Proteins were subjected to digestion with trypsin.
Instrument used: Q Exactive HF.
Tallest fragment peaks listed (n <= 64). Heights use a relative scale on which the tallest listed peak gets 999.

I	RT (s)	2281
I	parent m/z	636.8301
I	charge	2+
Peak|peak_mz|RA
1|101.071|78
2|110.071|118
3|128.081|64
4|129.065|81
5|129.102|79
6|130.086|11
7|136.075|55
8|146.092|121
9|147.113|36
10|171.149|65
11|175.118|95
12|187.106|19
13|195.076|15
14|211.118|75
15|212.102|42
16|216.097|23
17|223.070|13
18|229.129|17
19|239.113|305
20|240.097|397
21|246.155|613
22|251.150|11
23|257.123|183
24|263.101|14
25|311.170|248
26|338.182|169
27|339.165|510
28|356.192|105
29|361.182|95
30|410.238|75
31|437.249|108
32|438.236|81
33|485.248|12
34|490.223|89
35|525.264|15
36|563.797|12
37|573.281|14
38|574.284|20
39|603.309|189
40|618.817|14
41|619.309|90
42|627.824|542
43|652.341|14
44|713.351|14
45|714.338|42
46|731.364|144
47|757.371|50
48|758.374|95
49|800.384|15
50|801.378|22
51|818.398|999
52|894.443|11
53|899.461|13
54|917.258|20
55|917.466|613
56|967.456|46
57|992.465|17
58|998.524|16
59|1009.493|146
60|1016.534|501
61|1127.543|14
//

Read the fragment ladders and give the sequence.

With a charge of 2+, the precursor at m/z 636.8301 amounts to 1271.646 Da as a neutral molecule.

y ions read from the C-terminal end; the starting point is water plus a proton (19.018):
y1 175.118: +156.100 = R
y2 246.155: +71.037 = A
y3 361.182: +115.027 = D
y4 490.223: +129.041 = E
y5 603.309: +113.086 = L/I
y6 731.364: +128.055 = Q
y7 818.398: +87.034 = S
y8 917.466: +99.068 = V
y9 1016.534: +99.068 = V
Taking the last y ion from MH+ leaves 256.12 = maybe Q + Q

b ladder as read from the N-terminus, with a proton (1.007) as the base:
b2 257.123: +256.116 = maybe Q + Q
b3 356.192: +99.069 = V

From these steps alone: [256.116]VVSQLEDAR. Read L as L or I.

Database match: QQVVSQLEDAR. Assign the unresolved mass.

QQ accounts for the 256.116 gap (calc. 256.117).
The whole peptide comes to 1271.647 Da, against 1271.646 measured.

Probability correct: 99%
Matched peaks: a1 at 101.071; y1 at 175.118; VS internal at 187.106; SQ internal at 216.097; a2 at 229.129; b2-18 at 239.113; b2-17 at 240.097; y2 at 246.155; b2 at 257.123; b3-18 at 338.182; b3-17 at 339.165; b3 at 356.192; y3 at 361.182; b4-18 at 437.249; b4-17 at 438.236; y4 at 490.223; b5-17 at 525.264; y10-18^2+ at 563.797; y5 at 603.309; p-18^2+ at 627.824; b6-18 at 652.341; y6-18 at 713.351; y6-17 at 714.338; y6 at 731.364; y7-18 at 800.384; y7-17 at 801.378; y7 at 818.398; y8-18 at 899.461; y8 at 917.466; y9-18 at 998.524; b9-18 at 1009.493; y9 at 1016.534